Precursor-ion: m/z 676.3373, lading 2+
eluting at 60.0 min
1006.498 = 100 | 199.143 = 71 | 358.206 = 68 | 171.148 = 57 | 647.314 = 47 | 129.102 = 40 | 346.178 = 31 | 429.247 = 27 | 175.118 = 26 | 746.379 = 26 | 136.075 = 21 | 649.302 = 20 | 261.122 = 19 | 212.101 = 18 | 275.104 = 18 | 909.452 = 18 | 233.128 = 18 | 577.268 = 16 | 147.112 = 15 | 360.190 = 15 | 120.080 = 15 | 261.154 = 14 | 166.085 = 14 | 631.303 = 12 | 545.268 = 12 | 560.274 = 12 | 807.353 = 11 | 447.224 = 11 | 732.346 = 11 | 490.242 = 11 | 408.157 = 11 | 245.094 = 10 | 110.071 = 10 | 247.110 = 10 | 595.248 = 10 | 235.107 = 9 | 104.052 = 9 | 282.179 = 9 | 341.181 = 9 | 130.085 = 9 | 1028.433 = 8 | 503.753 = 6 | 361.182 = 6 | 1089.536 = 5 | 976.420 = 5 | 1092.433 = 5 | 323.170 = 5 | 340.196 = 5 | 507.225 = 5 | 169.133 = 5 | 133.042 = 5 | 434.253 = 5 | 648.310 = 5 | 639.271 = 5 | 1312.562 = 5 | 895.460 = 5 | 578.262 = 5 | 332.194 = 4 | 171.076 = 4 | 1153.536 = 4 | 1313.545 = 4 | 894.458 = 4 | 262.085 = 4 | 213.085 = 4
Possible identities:
  VVM[Oxidation]PYVSMAPNK, 0.90
Modified residues: oxidation on M3; Theoretical neutral mass: 1350.6676 Da; Mass error: -5.6 ppm; Cleavages seen: 9 of 11; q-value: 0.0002; Organism: Mytilus edulis; Precursor neutral mass: 1350.660 Da; Residues the ladder does not order: S7-M8
Peak assignments: 104.052 M immonium, 129.102 y1-H2O, 130.085 y1-NH3, 136.075 Y immonium, 147.112 y1, 171.148 a2, 199.143 b2, 212.101 internal PN, 233.128 internal PY-CO, 245.094 internal M[Oxidation]P, 247.110 internal VM[Oxidation], 261.122 internal PY, 261.154 y2, 282.179 b3-CH4SO, 340.196 y3-H2O, 341.181 y3-NH3, 346.178 b3, 358.206 y3, 360.190 internal PYV, 408.157 internal M[Oxidation]PY, 429.247 y4, 447.224 internal PYVS, 503.753 y9++, 507.225 internal VM[Oxidation]PY, 545.268 y10-CH4SO++, 577.268 y10++, 578.262 internal PYVSM, 647.314 y6, 649.302 internal PYVSMA, 746.379 y7, 909.452 y8, 1006.498 y9, 1089.536 y10-CH4SO, 1153.536 y10

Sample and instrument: The sample originates from Mytilus edulis. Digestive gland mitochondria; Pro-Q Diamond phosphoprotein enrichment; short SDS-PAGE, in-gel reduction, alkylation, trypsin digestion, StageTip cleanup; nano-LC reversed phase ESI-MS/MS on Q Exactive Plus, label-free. The sample: material: digestive gland mitochondria; extract: phosphoprotein enrichment; treatment: hypoxia-reoxygenation (10 min anoxia, 15 min reoxygenation). Peptides were produced with trypsin as the protease.